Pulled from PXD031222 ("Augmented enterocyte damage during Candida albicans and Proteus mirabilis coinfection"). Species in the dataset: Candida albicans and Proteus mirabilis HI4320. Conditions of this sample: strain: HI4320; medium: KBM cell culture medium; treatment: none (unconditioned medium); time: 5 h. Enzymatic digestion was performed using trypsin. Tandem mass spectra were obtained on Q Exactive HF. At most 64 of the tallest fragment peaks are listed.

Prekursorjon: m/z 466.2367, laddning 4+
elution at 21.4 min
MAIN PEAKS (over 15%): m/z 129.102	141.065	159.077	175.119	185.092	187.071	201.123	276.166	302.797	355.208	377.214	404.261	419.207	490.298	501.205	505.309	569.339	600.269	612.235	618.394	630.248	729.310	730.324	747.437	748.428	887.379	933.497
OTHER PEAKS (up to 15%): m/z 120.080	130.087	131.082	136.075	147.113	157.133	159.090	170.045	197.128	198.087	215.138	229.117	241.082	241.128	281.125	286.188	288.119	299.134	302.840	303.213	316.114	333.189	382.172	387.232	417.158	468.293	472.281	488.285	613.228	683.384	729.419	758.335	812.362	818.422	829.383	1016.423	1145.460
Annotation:
m/z 147.113: y1+ +K
m/z 303.213: y2+ +R
m/z 404.261: y3+ +T
m/z 505.309: y4+ +T
m/z 618.394: y5+ +L
m/z 747.437: y6+ +E
m/z 933.497: y8+ +GE
m/z 229.117: b2+ +VE
m/z 729.310: b6+
m/z 129.102: y1-H2O+
m/z 130.087: y1-NH3+
m/z 286.188: y2-NH3+
m/z 387.232: y3-NH3+
m/z 488.285: y4-NH3+
m/z 729.419: y6-H2O+
m/z 241.128: b4-H2O++
m/z 299.134: b5-NH3++
m/z 201.123: a2+
m/z 288.119: int. TGE
m/z 316.114: int. GEE
m/z 417.158: int. TGEE
m/z 501.205: int. NRDD
Likeliest peptide: VENRDDVTGEELTTRK - 99%
Mods: none | Molecular formula: C75H128N24O31 | Cleavages seen: 9 of 15 | Protein match: Adenylate kinase (adk, B4F1Q2) | Location: 142-157 | Neutral mass: 1860.918 Da | Stretches of unproven order: V1-E2, N3-D6, V7-T8, G9-E10